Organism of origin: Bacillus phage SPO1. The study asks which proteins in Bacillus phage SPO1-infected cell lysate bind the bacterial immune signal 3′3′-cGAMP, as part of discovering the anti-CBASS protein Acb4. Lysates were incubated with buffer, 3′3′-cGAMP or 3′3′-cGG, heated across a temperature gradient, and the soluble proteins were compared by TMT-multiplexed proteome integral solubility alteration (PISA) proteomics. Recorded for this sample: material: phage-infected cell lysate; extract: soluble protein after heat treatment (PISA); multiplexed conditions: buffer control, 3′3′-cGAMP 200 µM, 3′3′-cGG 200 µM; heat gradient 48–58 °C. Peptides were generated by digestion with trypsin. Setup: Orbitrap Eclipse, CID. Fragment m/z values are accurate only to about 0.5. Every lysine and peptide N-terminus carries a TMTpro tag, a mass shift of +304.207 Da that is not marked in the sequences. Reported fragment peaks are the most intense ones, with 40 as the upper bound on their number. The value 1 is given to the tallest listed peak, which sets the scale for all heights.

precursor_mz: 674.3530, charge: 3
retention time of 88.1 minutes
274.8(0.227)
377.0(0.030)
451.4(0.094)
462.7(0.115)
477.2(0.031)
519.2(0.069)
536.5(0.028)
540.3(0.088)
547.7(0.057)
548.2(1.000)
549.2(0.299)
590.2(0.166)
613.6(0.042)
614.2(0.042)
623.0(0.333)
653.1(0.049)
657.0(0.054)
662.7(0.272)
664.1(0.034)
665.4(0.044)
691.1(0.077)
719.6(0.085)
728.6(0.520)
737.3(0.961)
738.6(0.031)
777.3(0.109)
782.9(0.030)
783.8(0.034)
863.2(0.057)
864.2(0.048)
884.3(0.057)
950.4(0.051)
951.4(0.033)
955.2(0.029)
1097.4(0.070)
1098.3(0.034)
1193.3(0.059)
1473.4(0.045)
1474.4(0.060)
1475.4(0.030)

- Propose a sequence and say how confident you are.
  TIATGDSFM(ox)NDPK - confident, 99%

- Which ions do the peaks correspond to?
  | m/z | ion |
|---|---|
| 548.2 | y2 |
| 274.8 | y2++ |
| 777.3 | y4 |
| 462.7 | y5++ |
| 519.2 | b2 |
| 590.2 | b3 |
| 950.4 | b7 |
| 1097.4 | b8 |
| 623.0 | b9++ |
| 737.3 | b11++ |
| 540.3 | b8-H2O++ |
| 613.6 | b9-H2O++ |
| 728.6 | b11-H2O++ or b11-NH3++ |
| 951.4 | b7 M+1 |
| 1098.3 | b8 M+1 |